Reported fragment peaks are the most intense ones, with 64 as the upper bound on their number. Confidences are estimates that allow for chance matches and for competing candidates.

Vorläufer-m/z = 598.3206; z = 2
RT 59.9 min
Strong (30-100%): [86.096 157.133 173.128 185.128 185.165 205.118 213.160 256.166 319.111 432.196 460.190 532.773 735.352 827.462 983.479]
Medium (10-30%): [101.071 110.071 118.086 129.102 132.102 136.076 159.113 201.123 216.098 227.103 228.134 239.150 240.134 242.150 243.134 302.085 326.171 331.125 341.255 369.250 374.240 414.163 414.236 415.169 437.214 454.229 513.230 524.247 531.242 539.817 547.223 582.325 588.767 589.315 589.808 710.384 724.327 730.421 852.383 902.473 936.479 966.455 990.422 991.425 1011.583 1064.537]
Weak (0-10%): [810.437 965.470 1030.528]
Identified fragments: {"86.10": "imm L/I", "101.07": "imm Q", "110.07": "imm H", "132.10": "y(1)+", "185.17": "a(2)+", "213.16": "b(2)+", "242.15": "y(2)-H2O+", "243.13": "y(2)-NH3+", "437.21": "int. ADLH", "532.77": "b(10)++", "589.32": "precursor-H2O++", "589.81": "precursor-NH3++", "936.48": "b(9)+", "965.47": "y(9)-H2O+", "966.46": "y(9)-NH3+", "983.48": "y(9)+", "1064.54": "b(10)+"}
Sequence: VLADLHSAEQL
Reliability: 0.90
Mods: none | Monoisotopic mass: 1194.6245 Da | Precursor error: +1.8 ppm | Share of listed intensity explained: 28% | Bonds covered: 3 of 10 | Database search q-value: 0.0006 | From protein: Speckle-type POZ protein-like (SPOPL, Q6IQ16)

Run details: Sample: Homo sapiens. The sample: run type: fraction series; strain: SK-N-MC expressing HLA-A*02:01; material: cells; health: Ewing sarcoma; treatment: interferon gamma; dose: 100 IU/mL; time: 24 h; extract: HLA class I peptides (bb7.2 immunoprecipitation); fraction: 9. Undigested sample; no protease applied. The peptide ions were fragmented by HCD; the mass spectrometer was Orbitrap Fusion.